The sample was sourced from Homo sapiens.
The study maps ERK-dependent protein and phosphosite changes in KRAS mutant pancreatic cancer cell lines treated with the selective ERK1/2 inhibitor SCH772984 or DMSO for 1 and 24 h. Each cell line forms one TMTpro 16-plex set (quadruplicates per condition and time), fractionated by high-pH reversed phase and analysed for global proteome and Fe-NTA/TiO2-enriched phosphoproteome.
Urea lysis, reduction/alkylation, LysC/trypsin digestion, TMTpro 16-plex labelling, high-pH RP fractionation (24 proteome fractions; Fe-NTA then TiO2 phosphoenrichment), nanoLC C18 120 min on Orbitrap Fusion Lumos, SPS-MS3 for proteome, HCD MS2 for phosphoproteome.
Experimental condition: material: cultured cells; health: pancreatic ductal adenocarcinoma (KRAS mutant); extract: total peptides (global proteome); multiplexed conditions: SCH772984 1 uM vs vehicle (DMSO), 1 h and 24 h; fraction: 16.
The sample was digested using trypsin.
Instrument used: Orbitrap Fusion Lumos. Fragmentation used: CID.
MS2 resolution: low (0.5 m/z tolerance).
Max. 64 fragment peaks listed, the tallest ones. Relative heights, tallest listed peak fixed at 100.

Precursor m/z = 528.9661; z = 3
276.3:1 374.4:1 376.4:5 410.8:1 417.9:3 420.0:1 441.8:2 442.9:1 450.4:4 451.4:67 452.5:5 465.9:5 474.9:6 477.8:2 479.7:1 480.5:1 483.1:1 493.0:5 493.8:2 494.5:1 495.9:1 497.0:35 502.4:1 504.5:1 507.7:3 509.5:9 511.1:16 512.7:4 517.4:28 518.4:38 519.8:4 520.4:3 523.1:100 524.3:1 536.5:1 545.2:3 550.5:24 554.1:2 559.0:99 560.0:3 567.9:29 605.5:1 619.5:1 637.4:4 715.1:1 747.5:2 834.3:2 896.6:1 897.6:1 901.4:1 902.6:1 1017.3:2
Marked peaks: 451.4 [y1], 550.5 [y2], 637.4 [y3], 834.3 [b5], 417.9 [b5^2+], 474.9 [b6^2+], 518.4 [b7^2+], 567.9 [b8^2+], 465.9 [b6-H2O^2+], 509.5 [b7-H2O^2+], 559.0 [b8-H2O^2+], 523.1 [p-H2O^3+], 452.5 [y1 isotope]
Matches:
#1 [TMTpro]-AQENSNSVK[TMTpro]	0.99
PTMs: a TMTpro tag on the N-terminus and a TMTpro tag on K9
Calculated mass: 1583.8764 Da
Precursor error: +0.0 ppm
Matched intensity: 72%
Backbone bonds with an ion: 4 of 8
Organism: Homo sapiens
Residues whose order the peaks leave open: A1-S5